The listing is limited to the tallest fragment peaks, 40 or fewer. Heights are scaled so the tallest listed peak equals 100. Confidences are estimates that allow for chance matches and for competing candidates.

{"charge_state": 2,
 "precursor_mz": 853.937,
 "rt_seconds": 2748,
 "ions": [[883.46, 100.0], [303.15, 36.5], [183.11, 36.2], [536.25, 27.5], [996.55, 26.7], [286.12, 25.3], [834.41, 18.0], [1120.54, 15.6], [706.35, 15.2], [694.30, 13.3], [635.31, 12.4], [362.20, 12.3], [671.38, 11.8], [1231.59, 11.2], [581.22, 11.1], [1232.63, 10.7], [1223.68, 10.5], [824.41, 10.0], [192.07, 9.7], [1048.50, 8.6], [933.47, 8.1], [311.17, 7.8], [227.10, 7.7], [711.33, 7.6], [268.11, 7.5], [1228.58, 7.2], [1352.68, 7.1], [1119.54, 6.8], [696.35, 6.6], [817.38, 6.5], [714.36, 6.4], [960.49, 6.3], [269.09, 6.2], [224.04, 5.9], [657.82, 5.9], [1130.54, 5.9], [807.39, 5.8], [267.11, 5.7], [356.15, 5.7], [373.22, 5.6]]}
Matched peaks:
373.22 → y3
671.38 → y6
883.46 → y8
996.55 → y9
1223.68 → y11
711.33 → b7
824.41 → b8
581.22 → b6-NH3
694.30 → b7-NH3
807.39 → b8-NH3
356.15 → internal PEE
696.35 → internal PEENLI
Top candidate: AGPEENLIPDAQVTPR [90%]
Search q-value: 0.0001 | Source protein: Fibulin-2 (Fbln2, P37889) | Residues: 320-335

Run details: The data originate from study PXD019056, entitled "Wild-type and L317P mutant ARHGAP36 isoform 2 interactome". The sample analysed here came from Mus musculus. The peptides come from proteins digested with trypsin.